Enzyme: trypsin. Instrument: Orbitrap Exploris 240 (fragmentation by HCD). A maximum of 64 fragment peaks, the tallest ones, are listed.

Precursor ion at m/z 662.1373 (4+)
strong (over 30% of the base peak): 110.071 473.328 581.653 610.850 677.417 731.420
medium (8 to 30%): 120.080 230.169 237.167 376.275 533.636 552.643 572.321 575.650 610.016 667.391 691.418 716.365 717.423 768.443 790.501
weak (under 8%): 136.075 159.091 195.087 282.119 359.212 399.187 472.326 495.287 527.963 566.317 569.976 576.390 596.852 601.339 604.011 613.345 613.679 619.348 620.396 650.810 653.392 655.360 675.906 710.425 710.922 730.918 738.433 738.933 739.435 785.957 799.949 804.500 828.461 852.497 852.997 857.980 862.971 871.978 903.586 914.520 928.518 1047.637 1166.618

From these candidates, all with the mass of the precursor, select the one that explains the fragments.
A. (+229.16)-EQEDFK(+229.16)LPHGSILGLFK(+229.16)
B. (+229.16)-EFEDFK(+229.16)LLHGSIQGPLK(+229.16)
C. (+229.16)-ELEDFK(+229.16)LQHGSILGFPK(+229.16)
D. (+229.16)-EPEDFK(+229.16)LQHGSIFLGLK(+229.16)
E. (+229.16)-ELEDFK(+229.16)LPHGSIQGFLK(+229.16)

Option C, (+229.16)-ELEDFK(+229.16)LQHGSILGFPK(+229.16).

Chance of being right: 0.99
Annotated peaks: imm(H) (110.07), imm(F) (120.08), int HG (195.09), intact tag (230.17), y2^2 (237.17), int HGS (282.12), b1 (359.21), y1 (376.28), y2 (473.33), b9^3 (533.64), b10^3 (552.64), b11^3 (581.65), b3 (601.34), b6^2 (610.85), b12^3 (619.35), y3 (620.40), b7^2 (667.39), y4 (677.42), b4 (716.37), b8^2 (731.42), y5 (790.50), b9^2 (799.95), b10^2 (828.46), b11-H2O^2 (862.97), b11^2 (871.98), y6 (903.59), b12^2 (928.52), y8 (1047.64)